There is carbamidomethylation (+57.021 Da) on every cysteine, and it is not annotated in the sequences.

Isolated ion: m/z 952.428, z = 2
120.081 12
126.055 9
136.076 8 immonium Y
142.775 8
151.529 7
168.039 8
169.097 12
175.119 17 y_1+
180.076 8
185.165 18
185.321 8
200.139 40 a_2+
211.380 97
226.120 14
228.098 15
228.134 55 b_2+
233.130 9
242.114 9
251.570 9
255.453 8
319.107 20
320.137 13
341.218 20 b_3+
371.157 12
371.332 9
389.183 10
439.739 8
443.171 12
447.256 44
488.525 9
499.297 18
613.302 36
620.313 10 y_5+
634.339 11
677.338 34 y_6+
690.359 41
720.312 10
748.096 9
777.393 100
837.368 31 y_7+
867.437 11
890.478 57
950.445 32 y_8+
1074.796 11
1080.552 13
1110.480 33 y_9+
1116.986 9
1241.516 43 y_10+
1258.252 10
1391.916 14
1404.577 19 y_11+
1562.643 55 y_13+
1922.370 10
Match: NLIGTYMCICGPGYQR with an M+1 precursor
Estimated confidence: fairly confident
Modifications: only the fixed ones; Elemental formula: C81H127N23O24S3; Theoretical neutral mass: 1901.8586 Da; Backbone bonds with an ion: 10 of 15; Organism: Homo sapiens

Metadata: The sample under study is from Homo sapiens. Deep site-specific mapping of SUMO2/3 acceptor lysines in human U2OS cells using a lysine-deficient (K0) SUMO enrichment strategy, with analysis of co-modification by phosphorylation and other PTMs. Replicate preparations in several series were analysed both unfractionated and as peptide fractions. The proteins underwent trypsin digestion. Fragmentation was carried out by HCD.